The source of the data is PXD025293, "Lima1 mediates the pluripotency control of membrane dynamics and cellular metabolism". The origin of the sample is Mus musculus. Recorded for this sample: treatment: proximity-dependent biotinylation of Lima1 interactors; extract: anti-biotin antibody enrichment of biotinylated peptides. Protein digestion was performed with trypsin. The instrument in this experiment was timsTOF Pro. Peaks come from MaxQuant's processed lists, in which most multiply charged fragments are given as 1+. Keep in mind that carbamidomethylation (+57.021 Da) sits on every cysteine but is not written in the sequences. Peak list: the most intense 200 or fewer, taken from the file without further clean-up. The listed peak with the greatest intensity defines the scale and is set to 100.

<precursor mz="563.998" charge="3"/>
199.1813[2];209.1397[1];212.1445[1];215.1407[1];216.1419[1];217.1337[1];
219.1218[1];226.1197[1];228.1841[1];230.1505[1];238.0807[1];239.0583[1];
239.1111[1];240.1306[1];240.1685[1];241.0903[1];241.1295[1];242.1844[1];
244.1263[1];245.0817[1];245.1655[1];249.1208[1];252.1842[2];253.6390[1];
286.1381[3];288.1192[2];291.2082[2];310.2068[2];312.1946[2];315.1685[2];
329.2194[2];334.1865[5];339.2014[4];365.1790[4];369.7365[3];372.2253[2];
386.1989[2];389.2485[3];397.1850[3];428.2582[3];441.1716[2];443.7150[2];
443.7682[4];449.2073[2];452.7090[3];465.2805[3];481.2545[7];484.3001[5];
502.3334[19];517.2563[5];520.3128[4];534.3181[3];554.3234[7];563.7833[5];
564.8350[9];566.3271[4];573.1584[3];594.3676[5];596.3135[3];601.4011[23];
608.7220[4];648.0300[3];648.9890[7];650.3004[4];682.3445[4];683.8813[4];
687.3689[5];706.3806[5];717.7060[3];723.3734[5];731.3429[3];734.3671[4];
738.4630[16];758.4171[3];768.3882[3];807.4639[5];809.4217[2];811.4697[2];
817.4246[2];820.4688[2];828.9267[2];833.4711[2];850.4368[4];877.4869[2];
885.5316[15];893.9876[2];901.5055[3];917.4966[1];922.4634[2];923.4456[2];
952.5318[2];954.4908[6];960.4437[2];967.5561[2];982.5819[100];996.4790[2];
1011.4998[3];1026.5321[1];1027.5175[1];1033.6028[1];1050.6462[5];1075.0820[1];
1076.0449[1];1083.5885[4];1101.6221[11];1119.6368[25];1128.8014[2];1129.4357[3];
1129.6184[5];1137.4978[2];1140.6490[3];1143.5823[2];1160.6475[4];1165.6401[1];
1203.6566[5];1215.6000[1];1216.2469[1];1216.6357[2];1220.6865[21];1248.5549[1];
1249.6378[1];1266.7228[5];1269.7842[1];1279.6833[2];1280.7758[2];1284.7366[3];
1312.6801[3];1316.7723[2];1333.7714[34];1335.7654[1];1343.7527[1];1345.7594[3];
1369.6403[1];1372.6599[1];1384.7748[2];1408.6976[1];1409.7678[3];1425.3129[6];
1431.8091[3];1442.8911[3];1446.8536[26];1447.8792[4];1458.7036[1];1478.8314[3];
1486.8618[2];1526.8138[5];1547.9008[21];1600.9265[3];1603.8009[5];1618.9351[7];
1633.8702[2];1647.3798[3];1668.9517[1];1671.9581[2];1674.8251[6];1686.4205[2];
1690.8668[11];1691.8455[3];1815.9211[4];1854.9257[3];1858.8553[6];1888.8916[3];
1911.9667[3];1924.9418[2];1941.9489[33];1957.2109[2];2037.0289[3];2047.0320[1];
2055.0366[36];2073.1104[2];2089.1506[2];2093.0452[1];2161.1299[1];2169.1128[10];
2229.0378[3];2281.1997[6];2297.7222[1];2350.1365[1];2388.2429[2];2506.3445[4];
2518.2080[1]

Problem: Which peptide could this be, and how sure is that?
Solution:
1. AATLITHPFHVITLR: 99%

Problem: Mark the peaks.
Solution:
m/z 226.1197: b3-H2O
m/z 239.1111: int. TH
m/z 244.1263: b3
m/z 339.2014: b4-H2O
m/z 369.7365: y6²⁺
m/z 372.2253: y3-NH3
m/z 389.2485: y3
m/z 465.2805: int. LITH
m/z 481.2545: int. PFHV
m/z 502.3334: y4
m/z 601.4011: y5
m/z 738.4630: y6
m/z 885.5316: y7
m/z 982.5819: y8
m/z 1101.6221: y9-H2O
m/z 1119.6368: y9
m/z 1203.6566: y10-NH3
m/z 1220.6865: y10
m/z 1333.7714: y11
m/z 1384.7748: b13-H2O
m/z 1446.8536: y12
m/z 1547.9008: y13
m/z 1600.9265: y14-H2O
m/z 1618.9351: y14

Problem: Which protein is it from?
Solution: Mitochondrial carrier homolog 2 (Mtch2, Q791V5), residues 133 to 147.

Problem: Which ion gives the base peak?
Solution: The peak at m/z 982.5819 is y8: the last 8 residues (PFHVITLR), charge 1+.

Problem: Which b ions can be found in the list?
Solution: b3.

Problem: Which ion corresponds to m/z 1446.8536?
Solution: The identity of the m/z 1446.8536 peak is y12: the last 12 residues (LITHPFHVITLR), charge 1+.